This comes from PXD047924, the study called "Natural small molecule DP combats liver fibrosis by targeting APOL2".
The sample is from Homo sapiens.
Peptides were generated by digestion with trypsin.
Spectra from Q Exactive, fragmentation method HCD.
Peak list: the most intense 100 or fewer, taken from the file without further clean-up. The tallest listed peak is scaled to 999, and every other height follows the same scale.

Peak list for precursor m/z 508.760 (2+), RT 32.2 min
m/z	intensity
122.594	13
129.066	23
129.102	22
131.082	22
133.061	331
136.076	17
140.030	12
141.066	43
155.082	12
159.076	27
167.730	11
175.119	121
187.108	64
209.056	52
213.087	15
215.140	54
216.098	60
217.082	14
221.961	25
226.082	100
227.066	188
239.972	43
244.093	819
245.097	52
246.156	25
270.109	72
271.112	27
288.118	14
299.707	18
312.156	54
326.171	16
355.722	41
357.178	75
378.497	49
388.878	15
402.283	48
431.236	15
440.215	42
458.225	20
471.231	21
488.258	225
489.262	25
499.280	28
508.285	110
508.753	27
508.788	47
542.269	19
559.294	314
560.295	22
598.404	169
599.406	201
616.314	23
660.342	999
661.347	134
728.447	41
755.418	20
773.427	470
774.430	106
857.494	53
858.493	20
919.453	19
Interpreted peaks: y1 = 175.119, y2 = 246.156, y4 = 431.236, y5 = 488.258, y6 = 559.294, y7 = 660.342, y8 = 773.427, b2 = 244.093, b3 = 357.178, b4 = 458.225, y5-17 = 471.231, y6-17 = 542.269, y8-18 = 755.418, b2-18 = 226.082, b2-17 = 227.066, b4-18 = 440.215, a2 = 216.098, int(AG) = 129.066, int(IT) = 215.140, b2 iso1 = 245.097, y5 iso1 = 489.262, y6 iso1 = 560.295, y7 iso1 = 661.347, y8 iso1 = 774.430
Call: DQITAGNAAR (confidence 99%)
Modifications: none | Chemical formula: C40H69N15O16 | Calculated monoisotopic mass: 1015.5047 Da | Matched intensity: 68% | Protein: Bifunctional phosphoribosylaminoimidazole carboxylase/phosphoribosylaminoimidazole succinocarboxamide synthetase (PAICS, P22234) | Species: Homo sapiens | Order not fixed by the main ion series: D1-Q2, N7-A8